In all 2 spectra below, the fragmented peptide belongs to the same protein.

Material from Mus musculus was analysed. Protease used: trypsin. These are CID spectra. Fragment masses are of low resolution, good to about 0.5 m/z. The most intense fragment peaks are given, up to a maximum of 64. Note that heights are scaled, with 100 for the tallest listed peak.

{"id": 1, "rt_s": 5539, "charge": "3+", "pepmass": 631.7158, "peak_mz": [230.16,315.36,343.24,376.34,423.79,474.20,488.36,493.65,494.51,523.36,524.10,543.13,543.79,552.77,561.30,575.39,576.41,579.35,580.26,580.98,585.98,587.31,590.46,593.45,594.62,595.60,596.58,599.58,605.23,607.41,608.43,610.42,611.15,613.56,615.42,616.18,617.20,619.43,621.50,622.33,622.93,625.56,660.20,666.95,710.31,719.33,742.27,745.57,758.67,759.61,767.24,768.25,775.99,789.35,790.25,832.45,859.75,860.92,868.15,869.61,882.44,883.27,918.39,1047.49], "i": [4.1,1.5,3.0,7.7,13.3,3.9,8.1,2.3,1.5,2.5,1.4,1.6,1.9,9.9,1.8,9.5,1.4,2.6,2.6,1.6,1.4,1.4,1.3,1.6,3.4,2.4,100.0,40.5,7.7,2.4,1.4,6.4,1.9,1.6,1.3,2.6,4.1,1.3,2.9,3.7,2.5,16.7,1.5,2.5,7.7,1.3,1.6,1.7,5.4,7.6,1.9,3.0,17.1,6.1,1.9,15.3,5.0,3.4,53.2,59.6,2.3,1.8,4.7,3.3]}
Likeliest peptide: [TMT6plex]-LMSVEEELK[TMT6plex]K[TMT6plex], confident, 98%
Ion assignments:
b1: 343.24
y1: 376.34
y3^2+: 423.79
b2: 474.20
y4^2+: 488.36
y5^2+: 552.77
precursor-18^3+: 625.56
y7^2+: 666.95
y8^2+: 710.31
b9^2+: 759.61
y9^2+: 775.99
b5: 789.35
b5 13C: 790.25
b6: 918.39
b7: 1047.49

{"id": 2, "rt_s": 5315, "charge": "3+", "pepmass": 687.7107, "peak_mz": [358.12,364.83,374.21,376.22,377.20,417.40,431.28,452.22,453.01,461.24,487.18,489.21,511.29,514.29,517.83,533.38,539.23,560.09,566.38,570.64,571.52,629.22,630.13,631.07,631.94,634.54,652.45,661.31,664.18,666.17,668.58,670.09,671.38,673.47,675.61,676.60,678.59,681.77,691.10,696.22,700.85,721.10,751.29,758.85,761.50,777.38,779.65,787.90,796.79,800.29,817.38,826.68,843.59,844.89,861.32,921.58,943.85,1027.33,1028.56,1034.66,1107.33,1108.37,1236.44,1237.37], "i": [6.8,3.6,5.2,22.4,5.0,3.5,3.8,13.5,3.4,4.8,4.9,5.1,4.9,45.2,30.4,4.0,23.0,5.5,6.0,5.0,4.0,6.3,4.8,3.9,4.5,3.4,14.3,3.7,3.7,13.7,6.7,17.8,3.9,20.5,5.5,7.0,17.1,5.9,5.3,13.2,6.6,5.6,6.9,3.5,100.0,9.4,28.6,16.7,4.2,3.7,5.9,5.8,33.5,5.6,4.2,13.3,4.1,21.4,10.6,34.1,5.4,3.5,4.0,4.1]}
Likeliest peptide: [TMT6plex]-YQTVSILPMEMYK[TMT6plex], confident, 99%
Ion assignments:
y1: 376.22
y1 13C: 377.20
b6-18^2+: 452.22
b6^2+: 461.24
y6^2+: 514.29
b7^2+: 517.83
y2: 539.23
b8^2+: 566.38
b9^2+: 631.94
y3: 670.09
b10^2+: 696.22
b11^2+: 761.50
b12^2+: 843.59
b6: 921.58
y6: 1027.33
b7: 1034.66

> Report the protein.
Disabled homolog 2-interacting protein (Dab2ip, Q3UHC7).

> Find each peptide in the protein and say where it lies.
YQTVSILPMEMYK (334-346), LMSVEEELKK (1106-1115).

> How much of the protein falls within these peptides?
Covered: 23 of 1189 residues = 2%.